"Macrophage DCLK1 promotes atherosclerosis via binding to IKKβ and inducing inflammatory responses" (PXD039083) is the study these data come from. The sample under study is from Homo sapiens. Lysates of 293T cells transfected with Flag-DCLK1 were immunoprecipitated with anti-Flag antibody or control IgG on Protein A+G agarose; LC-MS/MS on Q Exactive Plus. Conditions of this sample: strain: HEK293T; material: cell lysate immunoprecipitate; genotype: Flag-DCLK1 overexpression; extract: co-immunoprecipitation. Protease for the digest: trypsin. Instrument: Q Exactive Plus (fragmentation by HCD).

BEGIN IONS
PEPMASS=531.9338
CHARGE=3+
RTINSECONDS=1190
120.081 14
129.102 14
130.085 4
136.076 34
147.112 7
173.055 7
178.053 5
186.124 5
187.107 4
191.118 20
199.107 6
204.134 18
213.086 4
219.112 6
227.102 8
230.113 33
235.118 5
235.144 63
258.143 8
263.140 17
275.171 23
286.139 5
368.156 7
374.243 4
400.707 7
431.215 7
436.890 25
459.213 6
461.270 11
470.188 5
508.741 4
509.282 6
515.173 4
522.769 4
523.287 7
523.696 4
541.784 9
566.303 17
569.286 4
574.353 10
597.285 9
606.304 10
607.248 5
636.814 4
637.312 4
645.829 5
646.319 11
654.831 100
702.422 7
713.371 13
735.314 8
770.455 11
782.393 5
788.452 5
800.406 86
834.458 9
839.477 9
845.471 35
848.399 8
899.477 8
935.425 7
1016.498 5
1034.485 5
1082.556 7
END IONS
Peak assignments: y1 +K (147.112) | y2 +G (204.134) | y3 +A (275.171) | y4 +V (374.243) | y5 +S (461.270) | y6 +L (574.353) | y7 +Q (702.422) | y8 +H (839.477) | y10 +NE (1082.556) | y10^2 (541.784) | y11^2 +E (606.304) | y12^2 +P (654.831) | y12^3 (436.890) | b2 +DG (173.055) | b3 +L (286.139) | y1-H2O (129.102) | y1-NH3 (130.085) | y2-H2O (186.124) | y2-NH3 (187.107) | y12-H2O^2 (645.829) | y12-NH3^2 (646.319) | a3 (258.143) | internal PENE (470.188) | internal PENEH (607.248)
Plausible peptides:
  DGLPENEHQLSVAGK (0.99)
Mods: none
Theoretical neutral mass: 1592.7794 Da
Precursor error: +0.1 ppm
Share of listed intensity explained: 38%
Backbone bonds with an ion: 12 of 14
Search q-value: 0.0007
Protein match: Serine/threonine-protein kinase DCLK1 (DCLK1, O15075)
Protein positions: 650-664
Organism: Homo sapiens
Precursor neutral mass: 1592.780 Da
Peptide ends: one end was not made by the enzyme